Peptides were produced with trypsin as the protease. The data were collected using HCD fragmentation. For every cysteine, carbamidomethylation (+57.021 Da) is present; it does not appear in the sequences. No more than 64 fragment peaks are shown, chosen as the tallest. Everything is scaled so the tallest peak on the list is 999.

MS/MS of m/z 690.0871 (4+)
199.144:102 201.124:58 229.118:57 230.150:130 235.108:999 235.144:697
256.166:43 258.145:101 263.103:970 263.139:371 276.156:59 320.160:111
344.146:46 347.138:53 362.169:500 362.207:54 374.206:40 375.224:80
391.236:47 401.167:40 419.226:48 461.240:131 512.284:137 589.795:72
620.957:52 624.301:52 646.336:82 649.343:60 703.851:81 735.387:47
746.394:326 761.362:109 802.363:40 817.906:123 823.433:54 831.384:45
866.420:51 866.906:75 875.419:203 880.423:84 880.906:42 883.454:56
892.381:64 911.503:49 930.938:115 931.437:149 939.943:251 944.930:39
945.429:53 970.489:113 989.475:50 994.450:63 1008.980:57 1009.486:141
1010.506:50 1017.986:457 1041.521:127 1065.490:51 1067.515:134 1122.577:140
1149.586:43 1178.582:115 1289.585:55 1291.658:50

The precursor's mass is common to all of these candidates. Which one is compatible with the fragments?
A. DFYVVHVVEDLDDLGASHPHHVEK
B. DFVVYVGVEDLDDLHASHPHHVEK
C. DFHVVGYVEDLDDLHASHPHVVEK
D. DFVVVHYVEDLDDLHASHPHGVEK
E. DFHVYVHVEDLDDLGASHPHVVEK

The peptide is DFVVYVGVEDLDDLHASHPHHVEK (B). Matches (b and y ions) = 12 for A, 24 for B, 4 for C, 5 for D and 4 for E.

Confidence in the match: 0.99
Ions assigned:
  235.108 a2
  263.103 b2
  235.144 internal VY-CO
  362.169 b3
  1017.986 y18^2
  263.139 internal VY
  746.394 y6
  939.943 y16^2
  875.419 y15^2
  931.437 y16-H2O^2 isotope
  512.284 y4
  1067.515 y19^2
  461.240 b4
  1041.521 y9
  817.906 y14^2
  930.938 y16-H2O^2
  1178.582 y10
  970.489 y8
  320.160 internal YVG
  761.362 y13^2
  199.144 internal VV
  258.145 y2-H2O
  646.336 y11^2
  703.851 y12^2
  375.224 y3
  866.906 y15-NH3^2
  589.795 y10^2
  649.343 y5
  276.156 y2
  201.124 internal VE-CO
  1008.980 y18-H2O^2
  229.118 internal VE
  883.454 y7
  362.207 internal VVY
  624.301 b5
  866.420 y7-NH3
  989.475 y17^2
  1291.658 y11
  419.226 internal VYVG
  344.146 internal VED
  256.166 internal VGV
  401.167 internal GVED